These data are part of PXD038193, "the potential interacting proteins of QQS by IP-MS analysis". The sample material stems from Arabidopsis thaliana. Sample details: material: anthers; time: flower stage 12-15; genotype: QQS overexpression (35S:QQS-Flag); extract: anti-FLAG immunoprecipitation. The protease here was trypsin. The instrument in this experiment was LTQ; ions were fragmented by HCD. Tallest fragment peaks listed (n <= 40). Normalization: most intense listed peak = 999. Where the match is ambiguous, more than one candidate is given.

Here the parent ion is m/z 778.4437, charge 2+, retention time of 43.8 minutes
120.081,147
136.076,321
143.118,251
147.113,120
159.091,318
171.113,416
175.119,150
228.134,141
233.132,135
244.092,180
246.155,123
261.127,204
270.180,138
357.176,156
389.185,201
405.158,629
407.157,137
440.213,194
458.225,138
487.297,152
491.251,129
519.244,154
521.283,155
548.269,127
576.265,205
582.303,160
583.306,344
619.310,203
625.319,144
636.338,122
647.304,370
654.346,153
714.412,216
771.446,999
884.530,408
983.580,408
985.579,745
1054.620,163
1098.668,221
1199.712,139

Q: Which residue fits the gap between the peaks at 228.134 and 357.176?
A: The two peaks differ by 129.042; this matches glutamate (E), residue mass 129.043.

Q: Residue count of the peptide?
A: 16 residues in total.

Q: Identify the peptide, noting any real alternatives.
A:
#1 LGGETLTIGQVAAVAR: 99%

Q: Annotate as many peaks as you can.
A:
ion	m/z
a2	143.118
b2	171.113
y1	175.119
b3	228.134
int(GGE)	244.092
y2	246.155
b4	357.176
b5-H2O	440.213
b5	458.225
y5	487.297
b7-H2O	654.346
y8	771.446
y9	884.530
y10	985.579
y11	1098.668
y12	1199.712